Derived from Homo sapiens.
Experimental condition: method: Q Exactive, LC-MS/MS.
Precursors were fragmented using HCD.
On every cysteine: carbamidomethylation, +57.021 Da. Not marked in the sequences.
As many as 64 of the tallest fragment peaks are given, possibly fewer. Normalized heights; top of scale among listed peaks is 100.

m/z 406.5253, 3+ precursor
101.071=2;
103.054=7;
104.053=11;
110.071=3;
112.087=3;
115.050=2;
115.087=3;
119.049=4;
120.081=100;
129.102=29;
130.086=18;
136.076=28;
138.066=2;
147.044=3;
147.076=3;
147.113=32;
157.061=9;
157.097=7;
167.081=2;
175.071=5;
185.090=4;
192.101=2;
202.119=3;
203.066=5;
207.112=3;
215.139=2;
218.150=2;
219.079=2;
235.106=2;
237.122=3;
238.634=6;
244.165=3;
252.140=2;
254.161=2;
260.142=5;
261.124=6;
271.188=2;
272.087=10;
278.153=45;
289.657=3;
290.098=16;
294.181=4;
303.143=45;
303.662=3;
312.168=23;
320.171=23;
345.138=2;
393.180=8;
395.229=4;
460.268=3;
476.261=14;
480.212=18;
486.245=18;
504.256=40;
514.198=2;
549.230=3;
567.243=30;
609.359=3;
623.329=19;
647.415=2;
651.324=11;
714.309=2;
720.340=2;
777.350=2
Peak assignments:
104.053	immonium M
112.087	immonium R-NH3
120.081	immonium F
129.102	y1-H2O
130.086	y1-NH3
136.076	immonium Y
147.076	internal SS-CO
147.113	y1
157.061	internal SS-H2O
157.097	internal PS-CO
167.081	internal PS-H2O
175.071	internal SS
185.090	internal PS
203.066	internal SD
207.112	internal SF-CO
235.106	internal SF
254.161	internal RP
260.142	y2-H2O
261.124	y2-NH3
272.087	internal SSD-H2O
278.153	y2
290.098	internal SSD
303.143	b2-NH3
320.171	b2
393.180	y3
476.261	a4
480.212	y4
486.245	b4-H2O
504.256	b4
549.230	y5-H2O
567.243	y5
623.329	a5
651.324	b5
714.309	y6
720.340	b6-H2O
Interpretation: YRPSFSSDMK
Chance of being right: 99%
Mods: none; Calculated mass: 1216.5547 Da; Bond coverage: 7 of 9; From protein: Liver carboxylesterase 1 (CES1, P23141); Protein positions: 451-460; Taxon: Homo sapiens; Measured neutral mass: 1216.554 Da